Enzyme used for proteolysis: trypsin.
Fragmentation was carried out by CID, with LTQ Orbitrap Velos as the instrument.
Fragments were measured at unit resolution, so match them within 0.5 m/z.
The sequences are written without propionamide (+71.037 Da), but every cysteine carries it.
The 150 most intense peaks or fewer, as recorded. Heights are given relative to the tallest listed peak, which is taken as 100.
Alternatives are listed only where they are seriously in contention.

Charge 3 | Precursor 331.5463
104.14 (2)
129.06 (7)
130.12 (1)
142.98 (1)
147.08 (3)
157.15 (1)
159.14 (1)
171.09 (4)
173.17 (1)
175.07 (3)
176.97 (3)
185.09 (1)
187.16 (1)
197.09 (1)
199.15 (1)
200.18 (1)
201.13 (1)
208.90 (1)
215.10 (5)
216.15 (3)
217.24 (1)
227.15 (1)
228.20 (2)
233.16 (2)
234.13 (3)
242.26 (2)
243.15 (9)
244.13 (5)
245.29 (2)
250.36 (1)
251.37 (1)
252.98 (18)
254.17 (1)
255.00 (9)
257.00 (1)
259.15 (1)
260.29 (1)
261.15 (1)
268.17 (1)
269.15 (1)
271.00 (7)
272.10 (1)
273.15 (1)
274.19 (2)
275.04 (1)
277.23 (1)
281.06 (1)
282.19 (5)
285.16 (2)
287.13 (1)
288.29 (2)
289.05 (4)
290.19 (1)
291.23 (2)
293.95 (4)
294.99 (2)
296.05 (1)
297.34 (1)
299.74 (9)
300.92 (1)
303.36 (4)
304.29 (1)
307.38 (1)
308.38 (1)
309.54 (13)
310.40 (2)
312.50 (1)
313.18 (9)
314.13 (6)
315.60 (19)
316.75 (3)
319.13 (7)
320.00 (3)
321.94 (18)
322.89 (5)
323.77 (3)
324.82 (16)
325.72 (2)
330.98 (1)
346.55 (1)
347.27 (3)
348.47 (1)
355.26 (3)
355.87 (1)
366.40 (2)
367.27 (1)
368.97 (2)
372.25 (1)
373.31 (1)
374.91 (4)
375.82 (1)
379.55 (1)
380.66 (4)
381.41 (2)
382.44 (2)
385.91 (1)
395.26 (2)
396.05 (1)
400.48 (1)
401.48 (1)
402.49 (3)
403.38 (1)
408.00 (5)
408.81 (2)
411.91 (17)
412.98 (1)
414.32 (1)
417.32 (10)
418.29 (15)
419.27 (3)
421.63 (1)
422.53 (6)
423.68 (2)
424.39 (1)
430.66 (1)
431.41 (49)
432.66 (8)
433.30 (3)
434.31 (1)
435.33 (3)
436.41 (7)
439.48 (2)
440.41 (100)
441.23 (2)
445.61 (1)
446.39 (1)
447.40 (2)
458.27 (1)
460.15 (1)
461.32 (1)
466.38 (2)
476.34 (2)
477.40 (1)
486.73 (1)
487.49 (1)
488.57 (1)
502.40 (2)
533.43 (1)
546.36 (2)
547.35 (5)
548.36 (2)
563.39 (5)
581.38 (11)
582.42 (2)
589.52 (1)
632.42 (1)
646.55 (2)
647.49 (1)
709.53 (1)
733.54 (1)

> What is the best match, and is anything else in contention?
LGLKPHISK
Assignment confidence: near certain, 99%

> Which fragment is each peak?
y1 (147.08) | b2 (171.09) | y2 (234.13) | b5++ (255.00) | y3 (347.27) | y6++ (355.26) | y7++ (411.91) | y8-H2O++ (431.41) | y8++ (440.41) | y5 (581.38) | y5 iso1 (582.42)

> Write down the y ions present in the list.
y1, y2, y3, y5, y6, y7 and y8.

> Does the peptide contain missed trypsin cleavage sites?
No site was missed.